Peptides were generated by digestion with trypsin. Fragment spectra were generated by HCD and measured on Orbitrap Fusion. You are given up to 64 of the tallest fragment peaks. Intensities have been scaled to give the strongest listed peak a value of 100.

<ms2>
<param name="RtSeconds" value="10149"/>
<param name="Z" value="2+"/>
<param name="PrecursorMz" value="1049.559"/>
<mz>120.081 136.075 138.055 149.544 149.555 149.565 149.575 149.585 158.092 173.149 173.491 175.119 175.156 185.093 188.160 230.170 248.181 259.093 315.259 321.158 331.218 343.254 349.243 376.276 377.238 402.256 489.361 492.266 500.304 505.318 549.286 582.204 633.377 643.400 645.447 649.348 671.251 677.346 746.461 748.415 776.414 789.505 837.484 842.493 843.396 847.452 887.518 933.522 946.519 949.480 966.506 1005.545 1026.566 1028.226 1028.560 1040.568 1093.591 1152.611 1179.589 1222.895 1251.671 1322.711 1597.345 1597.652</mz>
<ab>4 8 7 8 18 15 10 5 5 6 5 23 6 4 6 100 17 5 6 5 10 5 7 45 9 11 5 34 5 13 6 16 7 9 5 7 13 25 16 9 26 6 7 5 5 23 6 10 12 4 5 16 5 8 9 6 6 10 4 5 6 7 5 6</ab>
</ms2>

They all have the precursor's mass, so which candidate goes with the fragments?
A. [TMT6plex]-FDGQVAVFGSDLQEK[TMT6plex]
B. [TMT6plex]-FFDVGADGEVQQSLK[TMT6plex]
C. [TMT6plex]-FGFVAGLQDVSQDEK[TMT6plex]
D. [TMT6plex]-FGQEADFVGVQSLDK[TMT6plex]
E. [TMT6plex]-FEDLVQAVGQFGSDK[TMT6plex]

A
Ion types: b and y; matched: 16 for A, 3 for B, 4 for C, 2 for D and 2 for E.

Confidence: 0.99
Explained peaks:
ion	m/z
immonium F	120.081
intact tag	230.170
a1	349.243
y1	376.276
b1	377.238
b2	492.266
y2	505.318
b3	549.286
y3	633.377
a4	649.348
b4	677.346
y4	746.461
a5	748.415
b5	776.414
b6	847.452
b7	946.519
y7	1005.545
precursor-H2O²⁺	1040.568
b8	1093.591
y8	1152.611
y9	1251.671
y10	1322.711